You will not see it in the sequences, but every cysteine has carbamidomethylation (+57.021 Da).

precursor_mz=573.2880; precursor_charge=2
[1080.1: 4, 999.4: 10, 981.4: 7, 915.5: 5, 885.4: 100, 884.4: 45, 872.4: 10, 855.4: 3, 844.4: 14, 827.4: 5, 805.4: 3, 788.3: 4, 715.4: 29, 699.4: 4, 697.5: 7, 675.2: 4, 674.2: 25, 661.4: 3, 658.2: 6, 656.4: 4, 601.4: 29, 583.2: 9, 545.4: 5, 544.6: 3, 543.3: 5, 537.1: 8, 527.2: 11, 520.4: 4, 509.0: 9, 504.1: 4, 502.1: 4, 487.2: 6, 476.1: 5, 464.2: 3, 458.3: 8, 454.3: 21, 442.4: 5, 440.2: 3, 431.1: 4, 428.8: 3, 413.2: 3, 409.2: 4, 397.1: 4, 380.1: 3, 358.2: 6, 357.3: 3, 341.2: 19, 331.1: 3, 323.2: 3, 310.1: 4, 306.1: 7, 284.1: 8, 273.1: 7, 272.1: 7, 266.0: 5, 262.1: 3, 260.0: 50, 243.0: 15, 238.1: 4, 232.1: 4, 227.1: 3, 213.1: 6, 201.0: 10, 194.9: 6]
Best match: ETAENFLGHK (99%)
Modified residues: none
Calculated mass: 1144.5513 Da
Precursor error: +8.9 ppm
Observed mass: 1144.561 Da
Order not fixed by the main ion series: G8-H9
Peak labels:
[1080.1: 4 ?, 999.4: 10 b9, 981.4: 7 b9-H2O, 915.5: 5 y8, 885.4: 100 ?, 884.4: 45 ?, 872.4: 10 ?, 855.4: 3 ?, 844.4: 14 y7, 827.4: 5 y7-NH3, 805.4: 3 b7, 788.3: 4 b7-NH3, 715.4: 29 y6, 699.4: 4 ?, 697.5: 7 ?, 675.2: 4 ?, 674.2: 25 b6-H2O, 661.4: 3 ?, 658.2: 6 ?, 656.4: 4 ?, 601.4: 29 y5, 583.2: 9 ?, 545.4: 5 ?, 544.6: 3 ?, 543.3: 5 ?, 537.1: 8 ?, 527.2: 11 b5-H2O, 520.4: 4 ?, 509.0: 9 y9 2+, 504.1: 4 ?, 502.1: 4 ?, 487.2: 6 ?, 476.1: 5 ?, 464.2: 3 ?, 458.3: 8 y8 2+, 454.3: 21 y4, 442.4: 5 ?, 440.2: 3 ?, 431.1: 4 b4, 428.8: 3 ?, 413.2: 3 b4-H2O, 409.2: 4 ?, 397.1: 4 ?, 380.1: 3 ?, 358.2: 6 y6 2+, 357.3: 3 ?, 341.2: 19 y3, 331.1: 3 ?, 323.2: 3 y3-H2O, 310.1: 4 ?, 306.1: 7 ?, 284.1: 8 ?, 273.1: 7 ?, 272.1: 7 ?, 266.0: 5 ?, 262.1: 3 ?, 260.0: 50 ?, 243.0: 15 ?, 238.1: 4 ?, 232.1: 4 ?, 227.1: 3 ?, 213.1: 6 b2-H2O, 201.0: 10 ?, 194.9: 6 ?]

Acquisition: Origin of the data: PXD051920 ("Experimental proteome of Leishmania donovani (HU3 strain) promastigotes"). This one is from Leishmania donovani. Recorded for this sample: strain: HU3; material: promastigote cells; time: mid-logarithmic growth phase; medium: RPMI with 10% fetal bovine serum and hemin. The digesting enzyme was trypsin. The data come from LTQ Orbitrap Velos. Expect fragment mass errors of up to 0.5 m/z.